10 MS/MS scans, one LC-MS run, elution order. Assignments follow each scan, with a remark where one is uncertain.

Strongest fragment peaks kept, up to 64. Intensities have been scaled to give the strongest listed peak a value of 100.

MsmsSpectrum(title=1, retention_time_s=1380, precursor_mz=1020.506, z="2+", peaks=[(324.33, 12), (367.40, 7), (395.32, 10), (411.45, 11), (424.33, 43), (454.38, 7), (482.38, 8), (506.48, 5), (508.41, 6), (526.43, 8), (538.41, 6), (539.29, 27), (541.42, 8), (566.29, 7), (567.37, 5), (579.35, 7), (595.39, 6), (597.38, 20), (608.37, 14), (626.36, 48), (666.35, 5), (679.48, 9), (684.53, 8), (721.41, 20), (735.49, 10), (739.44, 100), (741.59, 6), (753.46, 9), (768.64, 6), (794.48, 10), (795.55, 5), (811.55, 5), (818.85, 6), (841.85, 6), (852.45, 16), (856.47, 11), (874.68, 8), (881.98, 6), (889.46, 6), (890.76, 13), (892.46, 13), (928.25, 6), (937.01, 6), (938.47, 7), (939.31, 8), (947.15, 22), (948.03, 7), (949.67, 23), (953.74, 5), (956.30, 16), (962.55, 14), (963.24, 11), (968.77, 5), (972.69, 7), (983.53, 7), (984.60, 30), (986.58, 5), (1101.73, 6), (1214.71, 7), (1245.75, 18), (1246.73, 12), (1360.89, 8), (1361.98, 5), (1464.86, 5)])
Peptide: DLEAHIDSANKN(deam)RDEAIK
Estimated probability: 0.30
Other contenders: DLEAHIDSAN(deam)KNRDEAIK [0.20]
The site of the modification is ambiguous.
Precursor neutral mass: 2038.997 Da
Identified fragments for the first candidate: 963.24 y17++ | 566.29 b5 | 679.48 b6 +I | 794.48 b7 +D | 411.45 b4-H2O | 538.41 a5 | 795.55 b7 M+1

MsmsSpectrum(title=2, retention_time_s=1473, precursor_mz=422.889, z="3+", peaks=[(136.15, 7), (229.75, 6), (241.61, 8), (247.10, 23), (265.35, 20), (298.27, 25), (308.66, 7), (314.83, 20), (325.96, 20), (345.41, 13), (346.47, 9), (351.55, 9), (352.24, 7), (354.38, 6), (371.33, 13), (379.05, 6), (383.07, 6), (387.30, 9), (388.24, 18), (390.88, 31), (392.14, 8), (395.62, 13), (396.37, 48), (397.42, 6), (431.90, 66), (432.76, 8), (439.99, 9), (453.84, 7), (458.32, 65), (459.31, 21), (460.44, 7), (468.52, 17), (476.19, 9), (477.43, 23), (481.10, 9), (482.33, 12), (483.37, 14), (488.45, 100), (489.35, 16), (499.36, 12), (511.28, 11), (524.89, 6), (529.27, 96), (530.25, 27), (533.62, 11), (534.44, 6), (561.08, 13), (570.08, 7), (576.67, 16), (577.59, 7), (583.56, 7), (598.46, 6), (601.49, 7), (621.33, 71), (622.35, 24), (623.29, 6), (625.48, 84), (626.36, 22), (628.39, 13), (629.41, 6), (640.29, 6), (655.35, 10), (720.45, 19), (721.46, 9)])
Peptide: QYLAYVASSHK
Estimated probability: 0.99
Share of listed intensity explained: 48%; Cleavages seen: 8 of 10; From protein: Myosin-9 (MYH9, P35579); Protein's organism: Homo sapiens; Precursor neutral mass: 1265.645 Da
Identified fragments: 371.33 y3 +SHK | 458.32 y4 +S | 529.27 y5 +A | 265.35 y5++ | 628.39 y6 +V | 314.83 y6++ | 396.37 y7++ +Y | 431.90 y8++ +A | 488.45 y9++ +L | 570.08 y10++ +Y | 476.19 b4 | 388.24 b3-NH3 | 720.45 b6-H2O | 387.30 b3-H2O or y7-H2O++ | 561.08 b10++ or y10-H2O++ | 136.15 imm. Y | 459.31 y4 M+1 | 530.25 y5 M+1 | 629.41 y6 M+1 | 721.46 b6-H2O M+1

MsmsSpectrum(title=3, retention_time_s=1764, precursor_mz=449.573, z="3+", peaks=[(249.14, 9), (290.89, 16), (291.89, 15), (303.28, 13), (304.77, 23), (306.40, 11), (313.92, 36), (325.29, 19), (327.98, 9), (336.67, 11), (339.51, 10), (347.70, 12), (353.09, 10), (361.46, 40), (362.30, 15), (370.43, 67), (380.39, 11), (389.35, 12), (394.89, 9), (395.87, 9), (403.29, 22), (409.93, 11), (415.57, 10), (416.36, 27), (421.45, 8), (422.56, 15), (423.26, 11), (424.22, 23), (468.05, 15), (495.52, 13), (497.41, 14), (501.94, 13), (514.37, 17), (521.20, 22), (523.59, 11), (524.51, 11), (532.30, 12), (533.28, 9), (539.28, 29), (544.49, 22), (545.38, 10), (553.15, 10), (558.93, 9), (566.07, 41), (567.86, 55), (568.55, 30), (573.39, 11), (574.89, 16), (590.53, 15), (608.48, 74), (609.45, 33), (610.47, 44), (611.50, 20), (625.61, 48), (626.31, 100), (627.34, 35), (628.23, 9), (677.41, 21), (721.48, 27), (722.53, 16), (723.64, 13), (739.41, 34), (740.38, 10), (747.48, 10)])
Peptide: no reliable match
Precursor neutral mass: 1345.697 Da

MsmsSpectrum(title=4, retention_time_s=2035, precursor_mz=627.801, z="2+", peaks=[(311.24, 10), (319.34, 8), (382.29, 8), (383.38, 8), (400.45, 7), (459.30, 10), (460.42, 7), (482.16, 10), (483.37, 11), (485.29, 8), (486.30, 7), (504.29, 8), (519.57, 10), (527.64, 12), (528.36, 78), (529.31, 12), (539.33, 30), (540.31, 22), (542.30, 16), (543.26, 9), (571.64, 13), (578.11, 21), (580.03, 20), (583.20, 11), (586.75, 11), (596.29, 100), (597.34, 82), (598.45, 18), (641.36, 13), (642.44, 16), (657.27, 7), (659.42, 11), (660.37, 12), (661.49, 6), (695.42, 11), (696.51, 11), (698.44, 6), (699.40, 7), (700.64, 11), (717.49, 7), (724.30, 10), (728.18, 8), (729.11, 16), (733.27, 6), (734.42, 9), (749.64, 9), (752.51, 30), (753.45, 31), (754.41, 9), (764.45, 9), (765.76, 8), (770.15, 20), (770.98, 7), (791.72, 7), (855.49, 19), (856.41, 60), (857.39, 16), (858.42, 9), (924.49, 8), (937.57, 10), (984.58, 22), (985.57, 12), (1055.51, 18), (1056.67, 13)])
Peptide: SLAGACGVGGYGSR
Estimated probability: 0.90
From protein: Keratin, type II cytoskeletal 5 (KRT5, P13647); Protein's organism: Homo sapiens; Precursor neutral mass: 1253.587 Da
Identified fragments: 319.34 y3 +GSR | 482.16 y4 +Y | 539.33 y5 +G | 596.29 y6 +G | 695.42 y7 +V | 752.51 y8 +G | 855.49 y9 +C | 400.45 b5 | 659.42 b8 +CGV | 734.42 y8-H2O | 311.24 b4-H2O | 382.29 b5-H2O | 485.29 b6-H2O | 542.30 b7-H2O | 641.36 b8-H2O | 698.44 b9-H2O | 699.40 b9-NH3

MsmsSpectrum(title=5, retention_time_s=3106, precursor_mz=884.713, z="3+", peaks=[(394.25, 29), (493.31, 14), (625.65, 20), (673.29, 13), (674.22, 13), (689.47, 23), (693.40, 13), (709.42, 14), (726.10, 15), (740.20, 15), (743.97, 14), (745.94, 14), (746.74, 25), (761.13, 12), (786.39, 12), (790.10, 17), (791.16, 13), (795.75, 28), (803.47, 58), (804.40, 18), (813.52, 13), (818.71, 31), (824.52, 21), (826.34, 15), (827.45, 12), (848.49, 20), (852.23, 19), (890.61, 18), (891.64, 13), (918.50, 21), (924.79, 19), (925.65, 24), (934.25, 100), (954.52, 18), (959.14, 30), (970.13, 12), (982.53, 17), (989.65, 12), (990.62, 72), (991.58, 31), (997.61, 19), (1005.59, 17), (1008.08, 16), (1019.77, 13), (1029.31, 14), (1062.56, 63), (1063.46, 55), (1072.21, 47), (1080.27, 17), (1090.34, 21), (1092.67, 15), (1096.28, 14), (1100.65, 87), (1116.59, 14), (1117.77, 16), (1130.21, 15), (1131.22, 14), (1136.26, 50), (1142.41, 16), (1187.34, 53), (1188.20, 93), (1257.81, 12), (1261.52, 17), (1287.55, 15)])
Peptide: MFCAGYLEGGKDSCQGDSGGPVVCSGK
Estimated probability: 0.90
From protein: Serine protease 1 (PRSS1, P00760); Protein's organism: Bos taurus; Precursor neutral mass: 2651.117 Da
Identified fragments: 394.25 y4 | 493.31 y5 +V | 689.47 y7 +PV | 803.47 y9 +GG | 890.61 y10 +S | 1005.59 y11 +D | 1062.56 y12 +G | 934.25 y20++ | 990.62 y21++ +L | 1072.21 y22++ +Y | 1100.65 y23++ +G | 1136.26 y24++ +A | 1187.34 y25++ +C | 673.29 b6 | 786.39 b7 +L | 824.52 b16++ | 982.53 b20++ | 1130.21 b23++ +PVV | 804.40 y9 M+1 | 891.64 y10 M+1

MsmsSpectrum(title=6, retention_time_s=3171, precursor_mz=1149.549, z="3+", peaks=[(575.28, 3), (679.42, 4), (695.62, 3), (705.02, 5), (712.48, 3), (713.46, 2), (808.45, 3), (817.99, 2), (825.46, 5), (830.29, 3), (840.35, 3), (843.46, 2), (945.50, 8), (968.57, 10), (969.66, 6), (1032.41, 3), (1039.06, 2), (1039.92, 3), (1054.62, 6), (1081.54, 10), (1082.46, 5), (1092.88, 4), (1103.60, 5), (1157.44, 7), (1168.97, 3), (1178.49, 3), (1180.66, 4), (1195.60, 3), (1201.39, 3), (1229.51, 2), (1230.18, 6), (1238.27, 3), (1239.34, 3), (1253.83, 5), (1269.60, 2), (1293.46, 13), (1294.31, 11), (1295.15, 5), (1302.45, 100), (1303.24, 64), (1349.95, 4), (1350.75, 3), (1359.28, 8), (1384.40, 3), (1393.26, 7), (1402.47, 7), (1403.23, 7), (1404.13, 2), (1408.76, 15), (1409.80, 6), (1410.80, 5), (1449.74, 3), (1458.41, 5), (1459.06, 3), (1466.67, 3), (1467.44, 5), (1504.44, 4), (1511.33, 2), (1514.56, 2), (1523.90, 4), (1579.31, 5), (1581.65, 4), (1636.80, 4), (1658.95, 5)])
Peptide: LGDTQQSIPGNEERFDSYPMVLGAQHFHSGK isolated at M+1
Estimated probability: 0.50
Other contenders: LGDTQQSIPGN(deam)EERFDSYPMVLGAQHFHSGK [0.35]
From protein: E3 ubiquitin-protein ligase TRIM21 (TRIM21, P19474); Protein's organism: Homo sapiens; Precursor neutral mass: 3445.625 Da (M+1 peak)
Identified fragments for the first candidate: 575.28 y5 | 840.35 y7 +QH | 968.57 y9 +GA | 1081.54 y10 +L | 1180.66 y11 +V | 1408.76 y13 +PM | 1658.95 y15 +SY | 1039.06 y18++ +RFD | 1103.60 y19++ +E | 1253.83 y22++ +GNE | 1302.45 y23++ +P | 1402.47 y25++ +SI | 843.46 b8 | 1293.46 y23-H2O++ | 825.46 b8-H2O | 969.66 y9 M+1 | 1082.46 y10 M+1 | 1409.80 y13 M+1

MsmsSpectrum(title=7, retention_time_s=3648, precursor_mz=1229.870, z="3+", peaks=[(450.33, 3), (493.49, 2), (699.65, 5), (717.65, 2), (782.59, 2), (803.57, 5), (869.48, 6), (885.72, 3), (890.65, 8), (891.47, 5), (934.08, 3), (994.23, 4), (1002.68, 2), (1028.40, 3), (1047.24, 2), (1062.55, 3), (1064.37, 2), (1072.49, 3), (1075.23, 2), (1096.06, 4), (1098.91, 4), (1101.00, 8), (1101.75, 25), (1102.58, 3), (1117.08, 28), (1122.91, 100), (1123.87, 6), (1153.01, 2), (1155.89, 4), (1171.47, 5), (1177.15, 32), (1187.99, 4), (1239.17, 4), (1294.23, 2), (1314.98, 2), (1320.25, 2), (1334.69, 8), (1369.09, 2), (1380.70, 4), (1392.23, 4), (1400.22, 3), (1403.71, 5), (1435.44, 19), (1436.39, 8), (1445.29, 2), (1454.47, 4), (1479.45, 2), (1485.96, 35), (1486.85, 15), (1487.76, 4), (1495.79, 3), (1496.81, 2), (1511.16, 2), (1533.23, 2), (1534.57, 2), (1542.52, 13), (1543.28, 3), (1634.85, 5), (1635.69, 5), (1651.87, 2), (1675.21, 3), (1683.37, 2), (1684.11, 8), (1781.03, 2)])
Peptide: SAYPGQITSNM[+15.9949]FCAGYLEGGKDSCQGDSGGPVVCSGK isolated at M+1
Estimated probability: 0.55
Other contenders: SAYPGQITSNM[+15.9949]FCAGYLEGGKDSCQ[+0.9840]GDSGGPVVCSGK [0.20]
A deamidated peptide is hard to tell from a heavier isotope of the unmodified one.
Precursor neutral mass: 3686.588 Da (M+1 peak)
Identified fragments for the first candidate: 890.65 y10 | 1062.55 y12 +GD | 1380.70 y15 +SCQ | 1495.79 y16 +D | 869.48 y19++ +GGK | 934.08 y20++ +E | 1334.69 y27++ | 1435.44 y29++ +SN | 1485.96 y30++ +T | 1542.52 y31++ +I | 1634.85 y33++ +GQ | 1683.37 y34++ +P | 1122.91 y34+++ | 1177.15 y35+++ +Y | 891.47 y10 M+1 | 1496.81 y16 M+1

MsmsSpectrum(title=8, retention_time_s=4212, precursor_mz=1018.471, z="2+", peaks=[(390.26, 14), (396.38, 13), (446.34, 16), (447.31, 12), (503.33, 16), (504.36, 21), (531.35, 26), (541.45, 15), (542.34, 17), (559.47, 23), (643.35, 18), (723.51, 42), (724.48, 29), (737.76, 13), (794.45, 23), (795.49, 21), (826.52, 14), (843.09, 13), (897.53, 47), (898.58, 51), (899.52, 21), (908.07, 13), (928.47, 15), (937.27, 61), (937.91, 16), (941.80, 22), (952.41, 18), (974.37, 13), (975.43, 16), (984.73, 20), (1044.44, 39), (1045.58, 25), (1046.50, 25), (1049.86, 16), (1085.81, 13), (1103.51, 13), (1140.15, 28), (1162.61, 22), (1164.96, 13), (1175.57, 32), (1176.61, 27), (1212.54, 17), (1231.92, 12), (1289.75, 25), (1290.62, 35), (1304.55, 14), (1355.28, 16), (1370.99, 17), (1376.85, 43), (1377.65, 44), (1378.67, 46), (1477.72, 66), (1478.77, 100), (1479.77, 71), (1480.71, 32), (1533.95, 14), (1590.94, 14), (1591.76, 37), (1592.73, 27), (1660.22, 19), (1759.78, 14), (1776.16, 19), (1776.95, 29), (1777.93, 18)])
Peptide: YPGQITSNMFCAGYLEGGK
Estimated probability: 0.90
From protein: Serine protease 1 (PRSS1, P00760); Protein's organism: Bos taurus; Precursor neutral mass: 2034.927 Da
Identified fragments: 390.26 y4 | 503.33 y5 +L | 723.51 y7 +GY | 794.45 y8 +A | 897.53 y9 +C | 1044.44 y10 +F | 1175.57 y11 +M | 1289.75 y12 +N | 1376.85 y13 +S | 1477.72 y14 +T | 1590.94 y15 +I | 937.27 y18++ +PGQ | 446.34 b4 | 559.47 b5 +I | 1533.95 b14 | 541.45 b5-H2O | 542.34 b5-NH3 | 643.35 b6-NH3 | 975.43 b9-NH3 | 531.35 a5 | 1776.16 y17 or b16 | 1045.58 y10 M+1 | 1176.61 y11 M+1 | 1377.65 y13 M+1

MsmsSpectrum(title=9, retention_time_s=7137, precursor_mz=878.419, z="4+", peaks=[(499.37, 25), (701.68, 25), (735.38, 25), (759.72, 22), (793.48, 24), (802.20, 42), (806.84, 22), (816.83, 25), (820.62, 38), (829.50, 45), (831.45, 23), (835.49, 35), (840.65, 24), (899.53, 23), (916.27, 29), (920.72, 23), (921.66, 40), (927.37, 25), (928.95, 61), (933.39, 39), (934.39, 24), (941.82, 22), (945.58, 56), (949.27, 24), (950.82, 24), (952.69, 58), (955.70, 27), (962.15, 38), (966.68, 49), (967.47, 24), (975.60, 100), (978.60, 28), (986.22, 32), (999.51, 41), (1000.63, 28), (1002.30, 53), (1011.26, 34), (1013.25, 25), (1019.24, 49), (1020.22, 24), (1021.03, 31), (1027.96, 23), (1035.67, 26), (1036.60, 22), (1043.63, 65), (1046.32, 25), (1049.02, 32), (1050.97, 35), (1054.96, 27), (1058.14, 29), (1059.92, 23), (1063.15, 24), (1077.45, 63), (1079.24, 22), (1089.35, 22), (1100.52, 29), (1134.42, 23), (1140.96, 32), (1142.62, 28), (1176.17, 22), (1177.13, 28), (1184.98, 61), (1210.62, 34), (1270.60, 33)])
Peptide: TPEVTCVVVDVSQDDPEVQFTWYIN[+0.9840]NEQVR
Estimated probability: 0.10
Other contenders: TPEVTCVVVDVSQDDPEVQFTWYINN[+0.9840]EQVR [0.10]; TPEVTCVVVDVSQDDPEVQ[+0.9840]FTWYINNEQVR [0.05]
The site of the modification is ambiguous.
Precursor neutral mass: 3509.647 Da
Identified fragments for the first candidate: 1077.45 y17++ | 1184.98 y19++ +SQ | 829.50 b8 | 1043.63 b10 +VD | 1142.62 b11 +V | 1021.03 b19++

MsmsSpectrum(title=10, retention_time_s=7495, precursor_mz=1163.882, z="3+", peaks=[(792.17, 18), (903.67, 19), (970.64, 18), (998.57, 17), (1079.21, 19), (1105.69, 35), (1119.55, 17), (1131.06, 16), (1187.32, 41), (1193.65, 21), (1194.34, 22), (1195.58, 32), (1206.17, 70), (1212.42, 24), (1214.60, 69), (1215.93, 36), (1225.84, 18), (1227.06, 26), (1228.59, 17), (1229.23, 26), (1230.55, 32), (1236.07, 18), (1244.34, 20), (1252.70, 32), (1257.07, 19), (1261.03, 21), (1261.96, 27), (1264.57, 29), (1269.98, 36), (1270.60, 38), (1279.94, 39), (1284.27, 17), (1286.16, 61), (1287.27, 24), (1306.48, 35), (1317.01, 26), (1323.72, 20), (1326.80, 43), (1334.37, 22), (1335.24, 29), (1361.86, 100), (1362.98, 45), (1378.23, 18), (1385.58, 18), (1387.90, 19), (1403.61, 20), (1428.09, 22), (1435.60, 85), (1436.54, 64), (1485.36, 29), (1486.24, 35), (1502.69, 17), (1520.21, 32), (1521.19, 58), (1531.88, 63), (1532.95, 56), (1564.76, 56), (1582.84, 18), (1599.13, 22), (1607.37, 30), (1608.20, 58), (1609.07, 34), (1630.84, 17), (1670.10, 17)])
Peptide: FQSSAVM[+15.9949]ALQEACEAYLVGLFEDTN[+0.9840]LCAIHAK
Estimated probability: 0.30
Other contenders: FQSSAVM[+15.9949]ALQ[+0.9840]EACEAYLVGLFEDTNLCAIHAK [0.10]
The site of the modification is ambiguous.
Precursor neutral mass: 3488.624 Da
Identified fragments for the first candidate: 1215.93 y11 | 1206.17 y22++ | 1326.80 y24++ +LQ | 1485.36 y27++ +VM[+15.9949]A | 1521.19 y28++ +A | 1608.20 y30++ +SS | 1279.94 b12 | 1582.84 b15 +CEA

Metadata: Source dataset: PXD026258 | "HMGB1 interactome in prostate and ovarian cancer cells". Taxonomy: Homo sapiens. Proteins were digested with trypsin. MS instrument: LTQ Orbitrap Velos | fragmentation: CID. MS2 resolution: low (0.5 m/z tolerance).